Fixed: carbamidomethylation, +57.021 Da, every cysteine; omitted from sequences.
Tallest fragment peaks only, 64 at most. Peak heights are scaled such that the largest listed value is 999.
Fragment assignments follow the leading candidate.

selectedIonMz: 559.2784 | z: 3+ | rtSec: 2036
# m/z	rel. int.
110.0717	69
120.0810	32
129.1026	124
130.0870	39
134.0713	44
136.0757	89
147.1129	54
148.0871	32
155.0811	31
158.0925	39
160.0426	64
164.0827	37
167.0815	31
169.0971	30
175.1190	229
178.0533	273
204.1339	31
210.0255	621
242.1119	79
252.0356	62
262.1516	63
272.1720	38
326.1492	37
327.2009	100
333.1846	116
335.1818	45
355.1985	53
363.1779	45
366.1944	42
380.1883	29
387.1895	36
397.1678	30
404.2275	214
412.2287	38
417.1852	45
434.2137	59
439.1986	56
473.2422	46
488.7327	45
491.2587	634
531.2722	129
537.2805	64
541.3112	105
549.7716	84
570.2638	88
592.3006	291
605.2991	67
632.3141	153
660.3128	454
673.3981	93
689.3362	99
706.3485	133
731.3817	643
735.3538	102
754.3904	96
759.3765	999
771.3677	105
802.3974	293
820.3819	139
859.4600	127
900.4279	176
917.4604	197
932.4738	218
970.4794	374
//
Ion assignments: y1 (175.12); y2 (262.15); y3 (333.18); y4 (404.23); y5 (491.26); y6 (592.30); y7 (706.35); y8 (820.38); y9 (917.46); b4 (531.27); b5 (660.31); b6 (759.38); b6++ (380.19); b8 (970.48); y1-NH3 (158.09); y5-H2O (473.24); y9-NH3 (900.43); y13-H2O++ (735.35); a5 (632.31); a6 (731.38); int. PNN (326.15)
Call: TSWREVPNNTSAASR (secure)
Modified residues: none
Theoretical neutral mass: 1674.8074 Da
Precursor error: +3.6 ppm
Backbone bonds with an ion: 11 of 14
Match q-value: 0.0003
Organism: Chlamydomonas reinhardtii

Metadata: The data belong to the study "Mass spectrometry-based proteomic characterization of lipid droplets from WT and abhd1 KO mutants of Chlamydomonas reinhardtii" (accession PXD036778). Sample from Chlamydomonas reinhardtii. Sample details: material: isolated lipid droplets; treatment: nitrogen starvation; genotype: wild type. Proteins were proteolysed with trypsin. Run on Q Exactive HF.